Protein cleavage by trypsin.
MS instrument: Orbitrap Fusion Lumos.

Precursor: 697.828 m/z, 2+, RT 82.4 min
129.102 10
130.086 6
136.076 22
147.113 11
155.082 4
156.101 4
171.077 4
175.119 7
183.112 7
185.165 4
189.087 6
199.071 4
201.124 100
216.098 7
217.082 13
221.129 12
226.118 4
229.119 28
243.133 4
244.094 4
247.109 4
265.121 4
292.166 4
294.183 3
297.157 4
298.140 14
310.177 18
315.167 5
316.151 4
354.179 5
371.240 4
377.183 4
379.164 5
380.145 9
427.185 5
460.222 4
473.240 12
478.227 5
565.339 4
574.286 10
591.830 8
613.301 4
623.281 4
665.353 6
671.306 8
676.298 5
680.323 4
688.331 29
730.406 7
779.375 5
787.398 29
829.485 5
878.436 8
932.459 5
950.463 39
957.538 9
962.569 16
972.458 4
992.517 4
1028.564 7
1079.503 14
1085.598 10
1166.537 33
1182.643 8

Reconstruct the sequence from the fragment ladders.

Precursor record: m/z 697.828 | charge 2+ | neutral mass 1393.641 Da.

y series from the C-terminal end, starting value H2O + H+ (19.018):
y1 147.113: +128.095 = K
y2 310.177: +163.064 = Y
y3 473.240: +163.063 = Y
y4 574.286: +101.046 = T
y5 688.331: +114.045 = N
y6 787.398: +99.067 = V
y7 950.463: +163.065 = Y
y8 1079.503: +129.040 = E
y9 1166.537: +87.034 = S
Delta (MH+ - last y): 228.11 = perhaps D + L/I, or E + V, or M + P (order unknown)

In the b series, reading runs from the N-terminus and begins at a proton (1.007):
b2 229.119: +228.112 = perhaps D + L/I, or E + V, or M + P (order unknown)
b3 316.151: +87.032 = S

That gives <gap 228.112>SEYVNTYYK; these steps do not settle the rest.

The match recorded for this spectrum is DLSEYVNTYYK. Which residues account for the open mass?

228.112 Da is DL, whose residues add up to 228.111.
Peptide mass: 1393.640 Da (calculated).

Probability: 99%
What each peak is: 201.124 a2, 950.463 y7, 1166.537 y9, 787.398 y6, 688.331 y5, 229.119 b2, 136.076 imm Y, 310.177 y2, 298.140 b3-18, 1079.503 y8, 217.082 SE internal, 473.240 y3, 147.113 y1, 129.102 y1-18, 574.286 y4, 380.145 SEY internal, 671.306 y5-17, 216.098 NT internal, 189.087 SE-28 internal, 130.086 y1-17, 379.164 NTY internal, 478.227 YVNT internal, 932.459 y7-18, 427.185 b4-18, 315.167 VNT internal, 316.151 b3, 377.183 YVN internal, 265.121 TY internal, 297.157 VNT-18 internal, 199.071 SE-18 internal, 247.109 TY-18 internal, 292.166 y2-18